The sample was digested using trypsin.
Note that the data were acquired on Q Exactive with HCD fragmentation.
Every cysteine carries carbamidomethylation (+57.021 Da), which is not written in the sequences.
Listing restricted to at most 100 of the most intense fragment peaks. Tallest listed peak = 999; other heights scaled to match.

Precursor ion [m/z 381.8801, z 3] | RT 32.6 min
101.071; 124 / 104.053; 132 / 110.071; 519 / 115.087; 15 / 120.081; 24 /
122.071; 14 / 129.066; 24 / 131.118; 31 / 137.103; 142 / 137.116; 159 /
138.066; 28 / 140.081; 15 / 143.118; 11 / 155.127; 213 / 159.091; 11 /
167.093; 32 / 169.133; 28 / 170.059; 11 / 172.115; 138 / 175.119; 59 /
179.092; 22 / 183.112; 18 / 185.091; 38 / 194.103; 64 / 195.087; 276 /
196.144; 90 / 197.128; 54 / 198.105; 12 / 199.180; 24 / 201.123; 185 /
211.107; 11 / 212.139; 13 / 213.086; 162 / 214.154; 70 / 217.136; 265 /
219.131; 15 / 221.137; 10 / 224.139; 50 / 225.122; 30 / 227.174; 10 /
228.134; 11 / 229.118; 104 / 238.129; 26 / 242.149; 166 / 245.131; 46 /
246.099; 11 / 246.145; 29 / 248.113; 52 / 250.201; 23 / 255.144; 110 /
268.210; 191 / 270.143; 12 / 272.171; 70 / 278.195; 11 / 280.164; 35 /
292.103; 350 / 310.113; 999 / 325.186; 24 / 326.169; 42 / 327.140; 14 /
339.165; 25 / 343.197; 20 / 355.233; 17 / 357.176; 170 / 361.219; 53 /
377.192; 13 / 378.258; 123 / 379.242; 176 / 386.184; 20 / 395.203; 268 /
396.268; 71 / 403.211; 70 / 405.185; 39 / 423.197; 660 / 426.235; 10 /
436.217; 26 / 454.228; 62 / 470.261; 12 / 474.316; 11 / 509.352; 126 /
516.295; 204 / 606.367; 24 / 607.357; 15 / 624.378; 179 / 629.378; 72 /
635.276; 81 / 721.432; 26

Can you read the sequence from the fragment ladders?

From precursor m/z 381.8801 and charge 3+, the neutral mass comes to 1142.618 Da.

y-ion ladder, read starting at the C-terminus, from H2O plus a proton (19.018):
y1 155.127: +136.109 = K(+8.01)
y2 268.210: +113.083 = L/I
y3 396.268: +128.058 = Q
y4 509.352: +113.084 = L/I
y5 624.378: +115.026 = D
y6 721.432: +97.054 = P
From the last y ion to the whole peptide (MH+): 422.19 = residues not identified by this step

The b series is read from the N-terminus and starts from a proton (1.007):
b2 195.087: +194.080 = a gap that could be G + H
b3 310.113: +115.026 = D
b4 423.197: +113.084 = L/I
b6 635.276: +212.079 = a gap that could be D + P

Putting the steps together: [194.080 Da]DLPDLQLK(+8.01). This is not a full sequence. L stands for leucine or isoleucine, which have the same mass.

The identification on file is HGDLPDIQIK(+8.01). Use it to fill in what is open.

HG accounts for the 194.080 gap (calc. 194.080).
Whole peptide: calculated 1142.618 Da, measured 1142.618.

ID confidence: secure
Annotation: [(101.071, "immonium Q"), (110.071, "immonium H"), (137.116, "y1-H2O+"), (155.127, "y1+"), (167.093, "a2+"), (185.091, "PD-CO internal"), (195.087, "b2+"), (201.123, "DL-CO internal"), (213.086, "PD internal"), (214.154, "IQ-CO internal"), (229.118, "DL internal"), (242.149, "IQ internal"), (250.201, "y2-H2O+"), (268.210, "y2+"), (292.103, "b3-H2O+"), (310.113, "b3+"), (326.169, "DLP internal"), (355.233, "IQI internal"), (357.176, "DIQ internal"), (361.219, "y6++"), (378.258, "y3-H2O+"), (379.242, "y3-NH3+"), (395.203, "a4+"), (396.268, "y3+"), (405.185, "b4-H2O+"), (423.197, "b4+"), (454.228, "PDIQ internal"), (470.261, "DIQI internal"), (509.352, "y4+"), (606.367, "y5-H2O+"), (607.357, "y5-NH3+"), (624.378, "y5+"), (635.276, "b6+"), (721.432, "y6+")]